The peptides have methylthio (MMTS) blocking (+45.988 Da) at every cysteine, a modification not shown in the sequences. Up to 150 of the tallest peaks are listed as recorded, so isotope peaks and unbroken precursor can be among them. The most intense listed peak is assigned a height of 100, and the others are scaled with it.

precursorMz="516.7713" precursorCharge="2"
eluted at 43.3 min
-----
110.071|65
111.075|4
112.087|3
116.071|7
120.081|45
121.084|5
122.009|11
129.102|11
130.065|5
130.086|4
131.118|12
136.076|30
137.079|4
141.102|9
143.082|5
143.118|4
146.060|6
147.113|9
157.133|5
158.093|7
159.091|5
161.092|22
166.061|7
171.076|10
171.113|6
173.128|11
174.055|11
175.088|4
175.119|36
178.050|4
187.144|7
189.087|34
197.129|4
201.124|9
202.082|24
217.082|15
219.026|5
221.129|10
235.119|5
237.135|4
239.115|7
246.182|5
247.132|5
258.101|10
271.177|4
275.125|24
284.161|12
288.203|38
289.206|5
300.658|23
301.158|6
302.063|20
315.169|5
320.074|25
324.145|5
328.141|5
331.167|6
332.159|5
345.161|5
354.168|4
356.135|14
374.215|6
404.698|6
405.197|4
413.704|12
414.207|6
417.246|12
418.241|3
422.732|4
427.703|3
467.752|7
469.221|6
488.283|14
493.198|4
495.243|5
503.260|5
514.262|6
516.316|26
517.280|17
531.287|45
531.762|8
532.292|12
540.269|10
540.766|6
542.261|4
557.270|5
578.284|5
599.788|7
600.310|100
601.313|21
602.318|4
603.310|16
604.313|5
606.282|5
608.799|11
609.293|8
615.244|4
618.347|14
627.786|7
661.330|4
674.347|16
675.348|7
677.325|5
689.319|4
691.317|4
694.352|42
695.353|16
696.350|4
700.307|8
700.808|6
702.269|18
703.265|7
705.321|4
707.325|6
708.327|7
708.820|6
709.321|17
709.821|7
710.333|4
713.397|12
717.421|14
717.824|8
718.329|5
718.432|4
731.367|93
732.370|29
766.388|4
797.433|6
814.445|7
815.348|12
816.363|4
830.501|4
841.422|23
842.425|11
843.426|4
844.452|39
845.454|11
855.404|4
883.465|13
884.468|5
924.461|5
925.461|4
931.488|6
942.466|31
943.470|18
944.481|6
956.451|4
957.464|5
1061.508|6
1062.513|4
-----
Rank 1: TSLGADALER
Certainty: 0.98
Elemental formula: C42H73N13O17
Theoretical neutral mass: 1031.5247 Da
Matched intensity: 21%
Bond coverage: 8 of 9
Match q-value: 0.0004
From protein: Protein mono-ADP-ribosyltransferase PARP12 (Parp12, A6IET7)
Location: 33-42
Taxon: Rattus norvegicus
Neutral mass: 1031.528 Da
Order taken from the database: L8-E9
What each peak is:
R-NH3 immonium: 112.09
y(1)-NH3: 158.09
a(2): 161.09
b(2)-H2O: 171.08
y(1): 175.12
b(2): 189.09
b(3)-H2O: 284.16
y(3): 417.25
y(8)²⁺: 422.73
y(4): 488.28
y(5): 603.31
y(5) iso1: 604.31
y(6): 674.35
y(6) iso1: 675.35
y(7): 731.37
y(7) iso1: 732.37
y(8): 844.45
y(8) iso1: 845.45
y(9): 931.49

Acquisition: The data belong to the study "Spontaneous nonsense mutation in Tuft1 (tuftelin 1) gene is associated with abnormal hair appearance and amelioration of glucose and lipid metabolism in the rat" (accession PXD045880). The material is from Rattus norvegicus. Conditions of this sample: strain: BXH6 recombinant inbred; material: liver; genotype: Tuft1 nonsense mutant. The digesting enzyme was trypsin. The mass spectrometer used was Orbitrap Exploris 480, with HCD as the fragmentation method.